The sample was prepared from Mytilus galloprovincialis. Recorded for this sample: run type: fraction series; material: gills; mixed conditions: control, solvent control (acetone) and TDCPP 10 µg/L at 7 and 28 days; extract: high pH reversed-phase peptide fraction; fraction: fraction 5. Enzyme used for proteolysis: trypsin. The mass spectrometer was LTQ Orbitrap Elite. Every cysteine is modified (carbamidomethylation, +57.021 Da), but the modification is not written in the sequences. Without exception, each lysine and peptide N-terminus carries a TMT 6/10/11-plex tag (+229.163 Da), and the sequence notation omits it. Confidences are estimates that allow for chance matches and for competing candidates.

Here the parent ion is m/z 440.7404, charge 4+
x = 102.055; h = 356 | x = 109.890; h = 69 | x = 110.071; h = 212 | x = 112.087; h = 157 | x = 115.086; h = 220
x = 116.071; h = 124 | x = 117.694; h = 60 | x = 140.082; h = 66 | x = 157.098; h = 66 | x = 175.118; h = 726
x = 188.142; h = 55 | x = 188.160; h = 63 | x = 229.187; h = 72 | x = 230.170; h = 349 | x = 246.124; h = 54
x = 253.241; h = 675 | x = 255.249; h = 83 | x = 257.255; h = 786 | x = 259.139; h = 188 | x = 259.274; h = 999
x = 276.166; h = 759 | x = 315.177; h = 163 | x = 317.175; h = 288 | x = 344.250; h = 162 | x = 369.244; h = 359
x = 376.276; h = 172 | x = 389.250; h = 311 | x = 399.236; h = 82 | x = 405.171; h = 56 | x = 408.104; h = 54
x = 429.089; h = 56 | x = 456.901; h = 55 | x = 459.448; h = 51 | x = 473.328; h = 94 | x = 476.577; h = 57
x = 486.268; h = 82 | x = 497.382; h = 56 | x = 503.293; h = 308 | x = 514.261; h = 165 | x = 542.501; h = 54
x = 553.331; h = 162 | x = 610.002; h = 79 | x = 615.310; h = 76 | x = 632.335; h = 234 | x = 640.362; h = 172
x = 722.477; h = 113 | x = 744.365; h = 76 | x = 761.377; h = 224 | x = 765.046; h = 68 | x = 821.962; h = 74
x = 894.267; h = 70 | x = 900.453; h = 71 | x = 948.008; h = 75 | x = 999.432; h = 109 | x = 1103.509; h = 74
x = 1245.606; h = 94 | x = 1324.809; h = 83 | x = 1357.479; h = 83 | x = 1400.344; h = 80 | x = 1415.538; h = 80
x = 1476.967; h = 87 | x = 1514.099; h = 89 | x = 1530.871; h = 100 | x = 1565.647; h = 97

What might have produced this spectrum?
RPSSWREENITR (99%)

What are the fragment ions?
102.055 imm E
112.087 imm R-NH3
175.118 y1+
230.170 intact tag
259.139 y2-NH3+
276.166 y2+
389.250 y3+
486.268 y4-NH3+
503.293 y4+
553.331 b3-NH3+
615.310 y5-NH3+
632.335 y5+
640.362 b4-NH3+
761.377 y6+
900.453 y7-NH3+

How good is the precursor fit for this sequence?
Computed m/z 440.7405, giving -0.2 ppm error.

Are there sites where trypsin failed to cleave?
n = 1; after R6.

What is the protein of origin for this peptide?
Peptidyl-prolyl cis-trans isomerase (MGAL_10B021340, A0A8B6BHA3), residues 59 to 70 (shared; other genes: 1).

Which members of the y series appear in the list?
y1, y2, y3, y4, y5 and y6.